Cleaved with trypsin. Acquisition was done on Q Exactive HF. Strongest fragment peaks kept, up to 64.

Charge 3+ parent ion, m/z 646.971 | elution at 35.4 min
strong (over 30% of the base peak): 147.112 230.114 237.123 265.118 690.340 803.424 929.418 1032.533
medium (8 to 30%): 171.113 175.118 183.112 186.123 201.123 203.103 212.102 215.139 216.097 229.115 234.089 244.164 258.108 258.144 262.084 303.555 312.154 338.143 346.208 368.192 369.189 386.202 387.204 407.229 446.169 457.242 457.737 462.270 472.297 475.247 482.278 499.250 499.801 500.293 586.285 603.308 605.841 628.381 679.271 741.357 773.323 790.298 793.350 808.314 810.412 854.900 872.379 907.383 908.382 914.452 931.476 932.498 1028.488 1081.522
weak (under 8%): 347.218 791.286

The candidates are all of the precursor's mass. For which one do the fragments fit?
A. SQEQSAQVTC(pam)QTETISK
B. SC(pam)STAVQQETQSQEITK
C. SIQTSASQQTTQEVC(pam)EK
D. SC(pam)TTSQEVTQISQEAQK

The answer is D.

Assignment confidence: 0.99
Matched peaks:
mz,ion
147.112,y1
183.112,internal-VT-H2O
201.123,internal-VT
203.103,internal-TT
212.102,internal-TQ-H2O
216.097,internal-SQ
230.114,internal-TQ
234.089,a2
258.108,internal-QE
258.144,y2-NH3
262.084,b2
346.208,y3
446.169,b4-H2O
457.242,y4-H2O
457.737,y8-NH3++
475.247,y4
586.285,y5-NH3
603.308,y5
679.271,b6
690.340,y6
790.298,b7-H2O
791.286,b7-NH3
803.424,y7
808.314,b7
907.383,b8
914.452,y8-NH3
931.476,y8
1032.533,y9